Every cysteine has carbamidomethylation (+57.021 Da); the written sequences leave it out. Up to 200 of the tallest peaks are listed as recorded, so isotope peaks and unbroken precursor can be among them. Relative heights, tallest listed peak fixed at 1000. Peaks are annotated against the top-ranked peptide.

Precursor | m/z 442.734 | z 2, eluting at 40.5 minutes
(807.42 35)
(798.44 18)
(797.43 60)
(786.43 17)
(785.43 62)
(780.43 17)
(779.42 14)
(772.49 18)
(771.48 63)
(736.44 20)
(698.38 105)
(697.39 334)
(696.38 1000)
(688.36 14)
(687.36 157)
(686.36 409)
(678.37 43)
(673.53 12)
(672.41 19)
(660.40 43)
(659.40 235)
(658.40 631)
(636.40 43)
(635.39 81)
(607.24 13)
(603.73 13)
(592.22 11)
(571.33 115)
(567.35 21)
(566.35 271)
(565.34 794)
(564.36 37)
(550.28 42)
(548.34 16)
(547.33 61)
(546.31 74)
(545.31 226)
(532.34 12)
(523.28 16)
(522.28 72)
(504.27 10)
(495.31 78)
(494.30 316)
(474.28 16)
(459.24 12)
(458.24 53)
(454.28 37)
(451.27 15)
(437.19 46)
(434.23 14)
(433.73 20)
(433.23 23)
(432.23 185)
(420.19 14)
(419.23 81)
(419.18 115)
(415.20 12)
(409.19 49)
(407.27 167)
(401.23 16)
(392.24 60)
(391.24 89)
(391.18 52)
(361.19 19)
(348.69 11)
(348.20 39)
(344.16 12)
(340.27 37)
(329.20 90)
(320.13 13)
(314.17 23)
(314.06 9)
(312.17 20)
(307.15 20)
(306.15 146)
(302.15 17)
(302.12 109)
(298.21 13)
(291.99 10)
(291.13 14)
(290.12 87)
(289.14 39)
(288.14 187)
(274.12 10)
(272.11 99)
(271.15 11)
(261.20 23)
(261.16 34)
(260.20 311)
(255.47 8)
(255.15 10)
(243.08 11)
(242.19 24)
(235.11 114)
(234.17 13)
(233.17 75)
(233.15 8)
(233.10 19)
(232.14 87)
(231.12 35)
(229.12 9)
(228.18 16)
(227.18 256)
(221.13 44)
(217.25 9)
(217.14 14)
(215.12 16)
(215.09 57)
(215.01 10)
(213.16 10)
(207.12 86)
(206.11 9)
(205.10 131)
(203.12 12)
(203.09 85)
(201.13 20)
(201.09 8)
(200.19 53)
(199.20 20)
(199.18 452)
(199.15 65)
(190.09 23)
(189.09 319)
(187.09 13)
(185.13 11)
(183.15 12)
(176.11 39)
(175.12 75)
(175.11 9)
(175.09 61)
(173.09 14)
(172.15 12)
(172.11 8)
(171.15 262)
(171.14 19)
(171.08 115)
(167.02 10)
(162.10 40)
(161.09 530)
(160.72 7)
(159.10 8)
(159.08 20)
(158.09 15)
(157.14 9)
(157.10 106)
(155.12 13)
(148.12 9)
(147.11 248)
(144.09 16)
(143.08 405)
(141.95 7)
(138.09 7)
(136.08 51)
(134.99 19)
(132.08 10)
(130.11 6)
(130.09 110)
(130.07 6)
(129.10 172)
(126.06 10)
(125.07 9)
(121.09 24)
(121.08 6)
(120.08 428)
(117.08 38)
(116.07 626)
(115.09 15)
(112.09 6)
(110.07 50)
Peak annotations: 147.11 (y1 +K) | 260.20 (y2 +L) | 407.27 (y3 +F) | 494.30 (y4 +S) | 565.34 (y5 +A) | 696.38 (y6 +M) | 797.43 (y7 +T) | 189.09 (b2 +ST) | 320.13 (b3 +M) | 129.10 (y1-H2O) | 130.09 (y1-NH3) | 242.19 (y2-H2O) | 547.33 (y5-H2O) | 678.37 (y6-H2O) | 779.42 (y7-H2O) | 171.08 (b2-H2O) | 302.12 (b3-H2O) | 161.09 (a2) | 272.11 (MAS-H2O internal) | 288.14 (ASF-H2O internal) | 290.12 (MAS internal) | 306.15 (ASF internal) | 348.20 (SFL internal) | 419.23 (ASFL internal) | 437.19 (MASF internal) | 120.08 (immonium F) | 121.09 (immonium F M+1) | 130.11 (y1-H2O M+1) | 148.12 (y1 M+1) | 162.10 (a2 M+1) | 190.09 (b2 M+1) | 261.20 (y2 M+1) | 289.14 (ASF-H2O internal M+1) | 291.13 (MAS internal M+1) | 307.15 (ASF internal M+1) | 495.31 (y4 M+1) | 566.35 (y5 M+1) | 567.35 (y5 M+2) | 697.39 (y6 M+1) | 698.38 (y6 M+2) | 798.44 (y7 M+1)
Peptide: STMASFLK - 99%
Molecular formula: C39H65N9O12S
Monoisotopic mass: 883.4473 Da
Share of listed intensity explained: 47%
Bonds covered: 7 of 7
Organism: Homo sapiens
Residues whose order the peaks leave open: none

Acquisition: Derived from Homo sapiens. The spectra were recorded with HCD fragmentation.